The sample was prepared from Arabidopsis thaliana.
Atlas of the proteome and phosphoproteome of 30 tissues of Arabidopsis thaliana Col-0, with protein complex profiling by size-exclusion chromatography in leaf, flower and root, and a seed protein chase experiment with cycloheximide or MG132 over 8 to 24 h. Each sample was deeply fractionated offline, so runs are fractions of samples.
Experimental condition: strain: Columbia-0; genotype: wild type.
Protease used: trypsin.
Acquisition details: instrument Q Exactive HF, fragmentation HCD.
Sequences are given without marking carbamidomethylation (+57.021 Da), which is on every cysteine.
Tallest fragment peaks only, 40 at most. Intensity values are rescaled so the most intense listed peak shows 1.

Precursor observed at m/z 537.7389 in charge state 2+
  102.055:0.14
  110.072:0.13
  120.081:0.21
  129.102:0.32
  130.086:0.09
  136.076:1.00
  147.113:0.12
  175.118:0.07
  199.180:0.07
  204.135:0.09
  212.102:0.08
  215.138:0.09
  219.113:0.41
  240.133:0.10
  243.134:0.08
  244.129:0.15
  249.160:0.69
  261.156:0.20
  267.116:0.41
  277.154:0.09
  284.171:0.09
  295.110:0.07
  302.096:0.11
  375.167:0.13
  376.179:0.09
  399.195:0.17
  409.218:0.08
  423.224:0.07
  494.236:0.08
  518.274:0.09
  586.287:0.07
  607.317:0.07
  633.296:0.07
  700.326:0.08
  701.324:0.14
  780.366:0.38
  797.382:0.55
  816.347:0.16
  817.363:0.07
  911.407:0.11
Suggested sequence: YMFDFSHK
Confidence in the match: 99%
Close rivals: none close
Modifications: none; Chemical formula: C51H67N11O13S; Backbone bonds with an ion: 6 of 7; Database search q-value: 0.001
Fragment ions:
Imm-Y 136.076
a2 267.116
y6 780.366
y1-H2O 129.102
Imm-F 120.081
Imm-H 110.072
y1 147.113
y7 911.407
y4 518.274
y1-NH3 130.086
y2 284.171
b2 295.110
y5 633.296